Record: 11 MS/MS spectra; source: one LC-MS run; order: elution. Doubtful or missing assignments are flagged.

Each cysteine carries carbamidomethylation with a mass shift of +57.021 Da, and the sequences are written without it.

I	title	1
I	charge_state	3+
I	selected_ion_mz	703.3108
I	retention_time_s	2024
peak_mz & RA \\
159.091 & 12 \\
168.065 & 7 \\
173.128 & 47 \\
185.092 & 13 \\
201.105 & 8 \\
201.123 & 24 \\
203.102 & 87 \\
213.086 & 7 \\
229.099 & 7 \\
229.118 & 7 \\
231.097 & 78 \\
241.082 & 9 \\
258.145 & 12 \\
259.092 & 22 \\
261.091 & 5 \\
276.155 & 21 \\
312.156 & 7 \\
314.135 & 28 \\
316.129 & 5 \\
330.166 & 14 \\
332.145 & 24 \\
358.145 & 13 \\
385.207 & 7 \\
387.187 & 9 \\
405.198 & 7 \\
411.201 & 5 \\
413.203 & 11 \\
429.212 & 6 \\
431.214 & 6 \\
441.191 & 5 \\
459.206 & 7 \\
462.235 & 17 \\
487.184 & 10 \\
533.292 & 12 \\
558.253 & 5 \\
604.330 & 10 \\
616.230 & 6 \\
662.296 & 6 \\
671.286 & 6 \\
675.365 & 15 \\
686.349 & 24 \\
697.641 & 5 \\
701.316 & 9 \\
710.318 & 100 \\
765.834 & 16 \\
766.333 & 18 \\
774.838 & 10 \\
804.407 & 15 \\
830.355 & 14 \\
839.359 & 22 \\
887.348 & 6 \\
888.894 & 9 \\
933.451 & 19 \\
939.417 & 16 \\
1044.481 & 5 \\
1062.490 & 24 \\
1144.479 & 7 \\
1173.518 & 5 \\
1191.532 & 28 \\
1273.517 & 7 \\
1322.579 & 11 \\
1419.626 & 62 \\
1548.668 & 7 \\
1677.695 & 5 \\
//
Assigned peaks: 276.155 y2 +EK; 405.198 y3 +E; 203.102 y3^2+; 533.292 y4 +K; 604.330 y5 +A; 675.365 y6 +A; 804.407 y7 +E; 933.451 y8 +E; 1062.490 y9 +E; 1191.532 y10 +E; 1322.579 y11 +M; 1419.626 y12 +P; 710.318 y12^2+; 1548.668 y13 +E; 774.838 y13^2+; 839.359 y14^2+ +E; 888.894 y15^2+ +V; 939.417 y16^2+ +T; 231.097 b2 +TE; 332.145 b3 +T; 431.214 b4 +V; 258.145 y2-H2O; 387.187 y3-H2O; 1044.481 y9-H2O; 1173.518 y10-H2O; 701.316 y12-H2O^2+; 765.834 y13-H2O^2+; 830.355 y14-H2O^2+; 213.086 b2-H2O; 314.135 b3-H2O; 413.203 b4-H2O; 671.286 b6-H2O; 697.641 parent-NH3^3+; 173.128 internal TV-CO; 201.105 internal PM-CO; 201.123 internal TV; 229.099 internal PM; 229.118 internal VE; 241.082 internal EE-H2O; 259.092 internal EE; 261.091 internal ME; 312.156 internal ETV-H2O; 330.166 internal ETV; 358.145 internal EPM; 459.206 internal ETVE; 487.184 internal EEPM; 616.230 internal PMEEE; 766.333 y13-H2O^2+ isotope
Leading candidate: TETVEEPMEEEEAAKEEK
Est. probability: 99%
Modifications: none
Mass error: -2.1 ppm
Bond coverage: 15 of 17
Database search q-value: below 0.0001
From protein: Endoplasmin (HSP90B1, P14625)
Residues: 286-303
Residues whose order the peaks leave open: T1-E2, E17-K18

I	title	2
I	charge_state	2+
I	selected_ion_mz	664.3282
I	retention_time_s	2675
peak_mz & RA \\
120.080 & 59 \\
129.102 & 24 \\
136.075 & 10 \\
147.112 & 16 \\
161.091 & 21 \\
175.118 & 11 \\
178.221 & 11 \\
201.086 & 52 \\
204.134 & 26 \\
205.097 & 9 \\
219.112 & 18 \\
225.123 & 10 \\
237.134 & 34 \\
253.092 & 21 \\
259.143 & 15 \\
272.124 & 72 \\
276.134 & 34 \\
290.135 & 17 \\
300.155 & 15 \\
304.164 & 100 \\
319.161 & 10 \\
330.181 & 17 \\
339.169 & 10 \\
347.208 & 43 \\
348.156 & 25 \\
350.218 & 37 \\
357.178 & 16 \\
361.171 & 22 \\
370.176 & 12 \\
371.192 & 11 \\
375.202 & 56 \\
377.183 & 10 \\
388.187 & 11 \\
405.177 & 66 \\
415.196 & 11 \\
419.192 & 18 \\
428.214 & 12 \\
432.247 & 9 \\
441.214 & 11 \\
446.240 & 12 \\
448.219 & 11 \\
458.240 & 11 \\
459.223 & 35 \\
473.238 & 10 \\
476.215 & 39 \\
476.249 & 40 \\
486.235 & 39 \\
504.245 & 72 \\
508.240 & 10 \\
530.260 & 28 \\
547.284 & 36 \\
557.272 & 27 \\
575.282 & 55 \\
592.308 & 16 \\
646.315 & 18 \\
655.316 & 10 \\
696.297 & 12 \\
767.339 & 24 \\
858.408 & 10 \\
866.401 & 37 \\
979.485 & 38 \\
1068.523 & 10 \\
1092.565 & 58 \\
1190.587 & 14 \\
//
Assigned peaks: 147.112 y1 +K; 204.134 y2 +G; 319.161 y3 +D; 432.247 y4 +L; 1190.587 y11; 253.092 b2 +HD; 129.102 y1-H2O; 655.316 parent-H2O^2+
Leading candidate: HDNSSILELDGK
Est. probability: 90%
Modifications: none
Mass error: +0.2 ppm
Bond coverage: 6 of 11
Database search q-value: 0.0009
From protein: Membrane-associated phosphatidylinositol transfer protein 2 (PITPNM2, Q9BZ72)
Residues: 964-975
Residues whose order the peaks leave open: N3-E8

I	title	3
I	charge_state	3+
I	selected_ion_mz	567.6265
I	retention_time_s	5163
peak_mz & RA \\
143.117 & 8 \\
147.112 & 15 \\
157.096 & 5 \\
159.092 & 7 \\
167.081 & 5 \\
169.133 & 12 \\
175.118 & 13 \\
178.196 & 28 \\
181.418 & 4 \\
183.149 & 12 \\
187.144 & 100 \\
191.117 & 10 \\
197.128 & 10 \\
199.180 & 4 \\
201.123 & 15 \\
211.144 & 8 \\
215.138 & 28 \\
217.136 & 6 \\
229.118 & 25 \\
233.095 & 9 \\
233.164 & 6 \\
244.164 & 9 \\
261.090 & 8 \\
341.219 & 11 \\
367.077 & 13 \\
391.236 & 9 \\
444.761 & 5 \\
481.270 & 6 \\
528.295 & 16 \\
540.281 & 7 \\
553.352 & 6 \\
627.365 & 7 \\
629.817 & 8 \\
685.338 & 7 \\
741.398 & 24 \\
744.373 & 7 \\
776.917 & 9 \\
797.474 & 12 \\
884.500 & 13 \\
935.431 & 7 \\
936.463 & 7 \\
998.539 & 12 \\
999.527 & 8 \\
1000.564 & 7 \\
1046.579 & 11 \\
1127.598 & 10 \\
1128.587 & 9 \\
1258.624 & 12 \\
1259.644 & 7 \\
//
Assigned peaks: 147.112 y1 +K; 391.236 y3 +ML; 528.295 y4 +H; 627.365 y5 +V; 797.474 y7 +GL; 884.500 y8 +S; 998.539 y9 +N; 1258.624 y11 +ME; 629.817 y11^2+; 215.138 b2 +TI; 685.338 y12-H2O^2+; 197.128 b2-H2O; 187.144 a2; 201.123 internal VE-CO; 229.118 internal VE; 233.095 internal EM-CO; 261.090 internal EM
Leading candidate: TIVEMENSGLVHMLK
Est. probability: 99%
Modifications: none
Mass error: -3.5 ppm
Bond coverage: 9 of 14
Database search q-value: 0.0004
From protein: Cullin-3 (CUL3, Q13618)
Residues: 275-289
Residues whose order the peaks leave open: T1-I2, V3-E4, M5-E6, G9-L10, M13-L14

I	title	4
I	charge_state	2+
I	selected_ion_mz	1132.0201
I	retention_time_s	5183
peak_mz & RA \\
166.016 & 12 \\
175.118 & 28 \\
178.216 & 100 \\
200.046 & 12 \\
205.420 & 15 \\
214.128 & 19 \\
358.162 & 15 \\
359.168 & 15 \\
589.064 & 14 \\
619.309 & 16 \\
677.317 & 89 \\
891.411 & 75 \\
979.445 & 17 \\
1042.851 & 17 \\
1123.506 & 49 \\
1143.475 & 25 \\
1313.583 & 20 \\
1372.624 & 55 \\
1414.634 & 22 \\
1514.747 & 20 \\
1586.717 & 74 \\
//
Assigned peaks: 175.118 y1 +R; 677.317 y5; 891.411 y7 +VD; 1143.475 y9 +HD; 1313.583 y11 +GL; 1414.634 y12 +T; 214.128 b2 +GR; 1372.624 b12; 1586.717 b14 +VD; 979.445 b17^2+ +QGW; 1123.506 parent-NH3^2+
Leading candidate: GREMFEVTGLHDVDQGWMR
Est. probability: 90%
Modifications: none
Mass error: -2.4 ppm
Bond coverage: 8 of 18
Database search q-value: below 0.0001
From protein: Chitinase domain-containing protein 1 (CHID1, Q9BWS9)
Residues: 117-135
Residues whose order the peaks leave open: G1-R2, E3-V7, G9-L10, H11-D12, V13-D14, Q15-W17

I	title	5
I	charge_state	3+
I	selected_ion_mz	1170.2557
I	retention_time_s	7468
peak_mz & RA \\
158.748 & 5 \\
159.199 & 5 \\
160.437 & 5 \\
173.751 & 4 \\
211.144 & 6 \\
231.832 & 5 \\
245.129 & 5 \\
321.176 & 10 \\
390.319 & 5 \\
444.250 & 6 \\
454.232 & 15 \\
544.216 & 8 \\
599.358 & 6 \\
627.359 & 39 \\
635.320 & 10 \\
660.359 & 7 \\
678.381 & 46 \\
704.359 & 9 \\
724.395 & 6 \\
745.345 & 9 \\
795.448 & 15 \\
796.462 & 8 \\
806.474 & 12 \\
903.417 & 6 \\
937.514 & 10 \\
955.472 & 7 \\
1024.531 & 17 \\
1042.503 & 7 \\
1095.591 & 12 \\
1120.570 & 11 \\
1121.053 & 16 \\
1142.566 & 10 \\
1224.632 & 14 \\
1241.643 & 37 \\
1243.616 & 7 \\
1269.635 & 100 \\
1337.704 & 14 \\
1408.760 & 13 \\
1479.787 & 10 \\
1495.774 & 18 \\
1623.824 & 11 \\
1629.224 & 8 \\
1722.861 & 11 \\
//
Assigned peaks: 321.176 y3 +SSK; 678.381 y6 +PFI; 806.474 y7 +K; 937.514 y8 +M; 1024.531 y9 +S; 1095.591 y10 +A; 1224.632 y11 +E; 1337.704 y12 +L; 1408.760 y13 +A; 1495.774 y14 +S; 1623.824 y15 +Q; 1120.570 y20^2+; 627.359 b6; 795.448 b8 +PA; 955.472 b9 +C; 1042.503 b10 +S; 1269.635 b12 +QV; 635.320 b12^2+; 1479.787 b14 +PL; 1722.861 b16 +QD; 660.359 y6-H2O; 599.358 a6; 1241.643 a12; 211.144 internal PL; 245.129 internal PF; 454.232 internal PLQD; 544.216 internal PACSQ; 745.345 internal PLQDYQ
Leading candidate: RGQLTAPACSQVPLQDYQSALEASMKPFISSK
Est. probability: 99%
Modifications: only the fixed ones
Mass error: -1.1 ppm
Bond coverage: 18 of 31
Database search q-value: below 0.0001
From protein: Enoyl-[acyl-carrier-protein] reductase, mitochondrial (MECR, Q9BV79)
Residues: 337-368
Residues whose order the peaks leave open: R1-A6, P7-A8, Q11-V12, P13-L14, Q15-D16, P27-I29, S30-K32

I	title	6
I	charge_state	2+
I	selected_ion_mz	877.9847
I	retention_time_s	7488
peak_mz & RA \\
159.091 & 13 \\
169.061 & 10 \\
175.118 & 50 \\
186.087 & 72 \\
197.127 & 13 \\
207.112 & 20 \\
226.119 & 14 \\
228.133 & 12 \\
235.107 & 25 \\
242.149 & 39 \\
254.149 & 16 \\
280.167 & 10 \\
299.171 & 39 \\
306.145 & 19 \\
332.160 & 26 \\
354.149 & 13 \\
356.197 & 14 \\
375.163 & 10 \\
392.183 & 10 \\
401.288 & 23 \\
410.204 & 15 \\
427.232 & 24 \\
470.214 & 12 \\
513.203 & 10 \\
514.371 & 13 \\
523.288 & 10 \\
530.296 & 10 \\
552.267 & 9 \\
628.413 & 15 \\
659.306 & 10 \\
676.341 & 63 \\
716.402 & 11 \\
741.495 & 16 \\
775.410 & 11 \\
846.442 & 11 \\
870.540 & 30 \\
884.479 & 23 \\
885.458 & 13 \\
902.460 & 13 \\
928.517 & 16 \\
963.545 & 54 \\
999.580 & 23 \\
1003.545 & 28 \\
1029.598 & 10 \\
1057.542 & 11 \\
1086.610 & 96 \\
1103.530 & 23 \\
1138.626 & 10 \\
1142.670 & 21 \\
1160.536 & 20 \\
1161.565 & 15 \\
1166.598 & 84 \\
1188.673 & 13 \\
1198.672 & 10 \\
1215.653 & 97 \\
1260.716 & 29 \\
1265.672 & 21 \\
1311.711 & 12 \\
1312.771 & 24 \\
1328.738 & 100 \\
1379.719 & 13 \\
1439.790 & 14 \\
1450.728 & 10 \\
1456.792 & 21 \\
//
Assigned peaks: 175.118 y1 +R; 401.288 y3 +LI; 514.371 y4 +I; 628.413 y5 +N; 741.495 y6 +L; 870.540 y7 +E; 999.580 y8 +E; 1086.610 y9 +S; 1215.653 y10 +E; 1328.738 y11 +L; 1456.792 y12 +Q; 186.087 b2 +AN; 299.171 b3 +L; 427.232 b4 +Q; 1311.711 y11-NH3; 169.061 b2-NH3; 410.204 b4-NH3; 523.288 b5-NH3; 1450.728 b13-NH3; 228.133 internal NL; 242.149 internal LQ
Leading candidate: ANLQLESEELNILIR
Est. probability: 99%
Modifications: none
Mass error: -1.5 ppm
Bond coverage: 12 of 14
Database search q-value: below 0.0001
From protein: Bridge-like lipid transfer protein family member 2 (BLTP2, Q14667)
Residues: 1867-1881
Residues whose order the peaks leave open: A1-N2

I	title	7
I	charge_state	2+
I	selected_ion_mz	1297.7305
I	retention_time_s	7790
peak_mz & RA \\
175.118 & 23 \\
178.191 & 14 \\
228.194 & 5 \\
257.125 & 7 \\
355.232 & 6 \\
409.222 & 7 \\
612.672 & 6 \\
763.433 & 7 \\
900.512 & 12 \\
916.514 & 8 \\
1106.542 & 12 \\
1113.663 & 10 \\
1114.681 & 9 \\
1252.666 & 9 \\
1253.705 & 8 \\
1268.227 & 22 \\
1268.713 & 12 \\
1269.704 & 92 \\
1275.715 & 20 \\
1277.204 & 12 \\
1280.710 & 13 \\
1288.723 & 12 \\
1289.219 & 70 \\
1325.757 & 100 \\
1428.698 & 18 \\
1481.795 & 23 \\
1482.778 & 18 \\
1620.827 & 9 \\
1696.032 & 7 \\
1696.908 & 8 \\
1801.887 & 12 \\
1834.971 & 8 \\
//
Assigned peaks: 175.118 y1 +R; 763.433 y6; 900.512 y7 +H; 1269.704 y10 +QQL; 1481.795 y12 +PD; 355.232 b3 +LIQ; 1113.663 b9; 1325.757 b11 +PD; 916.514 b15^2+; 1252.666 y10-NH3; 1834.971 y15-NH3; 1288.723 parent-H2O^2+; 1289.219 parent-NH3^2+; 257.125 internal QQ
Leading candidate: LIQQFLTLRPDQQLHIFNTLR
Est. probability: 90%
Modifications: none
Mass error: -1.1 ppm
Bond coverage: 6 of 20
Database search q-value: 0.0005
From protein: Phosphatidate cytidylyltransferase 2 (CDS2, O95674)
Residues: 409-429
Residues whose order the peaks leave open: L1-Q3, Q4-R9, P10-D11, Q12-L14, I16-L20

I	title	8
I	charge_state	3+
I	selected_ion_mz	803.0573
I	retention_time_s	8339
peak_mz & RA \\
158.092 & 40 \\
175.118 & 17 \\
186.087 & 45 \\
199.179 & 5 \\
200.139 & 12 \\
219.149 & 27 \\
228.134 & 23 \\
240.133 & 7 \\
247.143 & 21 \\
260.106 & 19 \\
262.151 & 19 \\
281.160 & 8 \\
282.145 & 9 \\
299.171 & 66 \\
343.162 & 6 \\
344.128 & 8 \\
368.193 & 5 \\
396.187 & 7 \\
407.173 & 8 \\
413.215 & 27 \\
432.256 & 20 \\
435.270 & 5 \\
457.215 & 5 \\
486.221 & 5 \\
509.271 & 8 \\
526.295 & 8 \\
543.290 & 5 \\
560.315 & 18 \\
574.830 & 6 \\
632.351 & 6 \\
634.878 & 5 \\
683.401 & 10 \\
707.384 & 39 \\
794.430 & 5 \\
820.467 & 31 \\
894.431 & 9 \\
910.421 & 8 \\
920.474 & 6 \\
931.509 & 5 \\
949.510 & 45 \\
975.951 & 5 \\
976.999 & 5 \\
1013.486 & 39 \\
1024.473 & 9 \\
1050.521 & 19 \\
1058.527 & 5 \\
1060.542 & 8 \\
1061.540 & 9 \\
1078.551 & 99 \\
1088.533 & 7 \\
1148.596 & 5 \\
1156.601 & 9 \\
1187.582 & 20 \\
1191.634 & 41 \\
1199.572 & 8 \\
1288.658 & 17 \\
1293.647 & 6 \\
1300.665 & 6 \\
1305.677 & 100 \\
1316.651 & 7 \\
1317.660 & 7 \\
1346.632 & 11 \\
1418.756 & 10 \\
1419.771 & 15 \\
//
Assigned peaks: 175.118 y1 +R; 435.270 y3 +FL; 894.431 y7; 1050.521 y9 +GV; 1187.582 y10 +H; 1300.665 y11 +L; 910.421 y15^2+; 975.951 y16^2+ +M; 1024.473 y17^2+ +P; 247.143 b2 +VF; 158.092 y1-NH3; 219.149 a2
Leading candidate: VFLPMDICMLHGVSQEDFLR
Est. probability: 99%
Modifications: only the fixed ones
Mass error: -1.4 ppm
Bond coverage: 10 of 19
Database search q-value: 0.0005
From protein: NADH dehydrogenase (ubiquinone) complex I, assembly factor 6 (NDUFAF6, Q330K2)
Residues: 229-248
Residues whose order the peaks leave open: V1-F2, D6-M9, G12-V13, S14-D17, F18-L19
Apparently also in the isolation window: NAINIEELFQGISR, 2+, precursor 802.42. Ions: 186.087 b2; 262.151 y2; 299.171 b3; 413.215 b4; 432.256 y4; 526.295 b5; 560.315 y5; 707.384 y6; 820.467 y7; 949.510 y8; 1078.551 y9; 1191.634 y10; 1305.677 y11; 1418.756 y12

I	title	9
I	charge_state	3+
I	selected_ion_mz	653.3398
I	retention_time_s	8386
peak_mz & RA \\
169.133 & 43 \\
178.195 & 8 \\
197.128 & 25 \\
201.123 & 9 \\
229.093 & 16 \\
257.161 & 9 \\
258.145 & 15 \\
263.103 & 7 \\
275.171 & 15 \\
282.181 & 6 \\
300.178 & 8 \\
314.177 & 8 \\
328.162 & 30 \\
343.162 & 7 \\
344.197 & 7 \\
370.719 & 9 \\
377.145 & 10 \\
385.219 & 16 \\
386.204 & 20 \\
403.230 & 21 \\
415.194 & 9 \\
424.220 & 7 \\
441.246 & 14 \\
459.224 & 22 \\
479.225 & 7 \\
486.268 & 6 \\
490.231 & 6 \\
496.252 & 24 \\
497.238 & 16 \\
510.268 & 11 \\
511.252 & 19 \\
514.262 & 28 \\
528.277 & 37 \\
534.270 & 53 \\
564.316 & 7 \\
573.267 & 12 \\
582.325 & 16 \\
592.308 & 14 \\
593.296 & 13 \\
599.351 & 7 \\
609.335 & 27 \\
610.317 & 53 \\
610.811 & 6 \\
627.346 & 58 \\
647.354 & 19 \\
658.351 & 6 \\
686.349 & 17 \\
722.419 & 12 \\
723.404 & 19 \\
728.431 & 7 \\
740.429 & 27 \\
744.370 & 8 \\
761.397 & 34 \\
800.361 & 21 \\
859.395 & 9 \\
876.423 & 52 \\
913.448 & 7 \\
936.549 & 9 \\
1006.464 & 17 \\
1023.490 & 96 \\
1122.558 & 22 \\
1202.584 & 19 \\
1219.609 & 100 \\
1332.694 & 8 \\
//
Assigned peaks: 800.361 y7; 913.448 y8 +L; 728.431 b7
Leading candidate: SPGIIFIPGYLSYMNGTK
Est. probability: 60%
Apparently also in the isolation window: ISVNNVLPVFDNLMQQK, 3+, precursor 653.68. Ions: 201.123 b2; 275.171 y2; 403.230 y3; 528.277 b5; 534.270 y4; 627.346 b6; 647.354 y5; 740.429 b7; 761.397 y6; 876.423 y7; 936.549 b9; 1023.490 y8; 1122.558 y9; 1219.609 y10; 1332.694 y11

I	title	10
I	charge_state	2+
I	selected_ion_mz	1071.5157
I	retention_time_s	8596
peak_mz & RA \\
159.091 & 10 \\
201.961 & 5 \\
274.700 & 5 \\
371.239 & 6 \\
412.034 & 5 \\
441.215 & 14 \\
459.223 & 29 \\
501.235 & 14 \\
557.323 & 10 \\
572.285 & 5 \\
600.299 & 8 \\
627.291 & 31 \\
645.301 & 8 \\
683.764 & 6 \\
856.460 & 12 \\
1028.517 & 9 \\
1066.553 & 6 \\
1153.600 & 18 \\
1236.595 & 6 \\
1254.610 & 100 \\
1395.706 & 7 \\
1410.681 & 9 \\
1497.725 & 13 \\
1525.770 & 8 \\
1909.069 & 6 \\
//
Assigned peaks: 371.239 y3 +PVR; 557.323 y4 +W; 856.460 y7 +GLE; 1028.517 y9 +GD; 1254.610 y11 +PE; 1410.681 y13 +GV; 1497.725 y14 +S; 459.223 b4; 645.301 b5 +W; 1236.595 y11-H2O; 441.215 b4-H2O; 627.291 b5-H2O; 159.091 immonium W
Leading candidate: (pyro)-QVFTWSGVPEGDGLEWPVR
Est. probability: 90%
Modifications: cyclisation to pyroglutamate on the N-terminus
Mass error: -2.3 ppm
Bond coverage: 8 of 18
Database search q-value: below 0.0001
From protein: Palmitoyltransferase ZDHHC6 (ZDHHC6, Q9H6R6)
Residues: 274-292
Residues whose order the peaks leave open: Q1-T4, G7-V8, P9-E10, G11-D12, G13-E15, P17-R19

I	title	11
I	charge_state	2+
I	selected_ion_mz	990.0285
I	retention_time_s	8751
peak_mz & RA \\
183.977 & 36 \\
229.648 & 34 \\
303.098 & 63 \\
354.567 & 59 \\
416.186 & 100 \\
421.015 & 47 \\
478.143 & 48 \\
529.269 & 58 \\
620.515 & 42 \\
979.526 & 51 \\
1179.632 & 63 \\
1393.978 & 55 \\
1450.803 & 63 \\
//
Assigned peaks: 979.526 y9; 1179.632 y11 +SL; 1450.803 y14 +SAL; 303.098 b2 +(ac)-ME; 416.186 b3 +L; 529.269 b4 +L
Leading candidate: (ac)-MELLSALSLGELALSFSR
Est. probability: 90%
Modifications: acetylation on the N-terminus
Mass error: -1.0 ppm
Bond coverage: 5 of 17
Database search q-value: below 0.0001
From protein: Trimeric intracellular cation channel type A (TMEM38A, Q9H6F2)
Residues: 1-18
Residues whose order the peaks leave open: M1-E2, S5-L7, S8-L9, G10-R18

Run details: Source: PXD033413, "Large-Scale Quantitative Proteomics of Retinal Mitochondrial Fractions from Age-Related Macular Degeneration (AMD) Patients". Derived from Homo sapiens. The sample: material: retinal pigment epithelium, organelle-enriched fraction; clinical group: early AMD (Minnesota Grading System stage 2). The proteins were cleaved with trypsin. The instrument was Orbitrap Fusion Lumos.